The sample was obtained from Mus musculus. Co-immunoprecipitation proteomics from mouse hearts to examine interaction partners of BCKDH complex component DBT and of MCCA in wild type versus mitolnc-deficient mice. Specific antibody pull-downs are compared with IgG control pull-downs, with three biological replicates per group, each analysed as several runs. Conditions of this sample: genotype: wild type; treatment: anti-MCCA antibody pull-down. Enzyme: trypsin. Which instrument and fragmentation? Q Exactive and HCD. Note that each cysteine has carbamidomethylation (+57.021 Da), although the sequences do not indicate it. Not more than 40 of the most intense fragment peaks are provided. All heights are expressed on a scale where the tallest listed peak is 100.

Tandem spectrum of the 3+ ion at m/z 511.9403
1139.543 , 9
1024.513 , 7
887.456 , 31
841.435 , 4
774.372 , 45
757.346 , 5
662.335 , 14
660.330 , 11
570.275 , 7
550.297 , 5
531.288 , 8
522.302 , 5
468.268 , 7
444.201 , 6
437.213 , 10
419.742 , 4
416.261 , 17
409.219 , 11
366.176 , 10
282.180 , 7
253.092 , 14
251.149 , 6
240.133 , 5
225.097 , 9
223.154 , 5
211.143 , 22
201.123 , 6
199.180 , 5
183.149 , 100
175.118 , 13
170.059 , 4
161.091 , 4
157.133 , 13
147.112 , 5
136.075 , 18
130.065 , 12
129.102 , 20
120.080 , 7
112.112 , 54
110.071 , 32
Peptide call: (+26)-ALAIDHLNEDQLR, medium, 80% / something else, very low, 20%
Neutral mass: 1532.799 Da
Marked peaks: Imm-H = 110.07; y1 = 175.12; a2 = 183.15; b2 = 211.14; HL-CO internal = 223.15; DH-CO internal = 225.10; HL internal = 251.15; DH internal = 253.09; b3 = 282.18; IDH internal = 366.18; y3 = 416.26; AIDH internal = 437.21; y4 = 531.29; y9++ = 570.28; y5 = 660.33; y11++ = 662.34; y6-NH3 = 757.35; y6 = 774.37; y7 = 887.46; y8 = 1024.51; y9 = 1139.54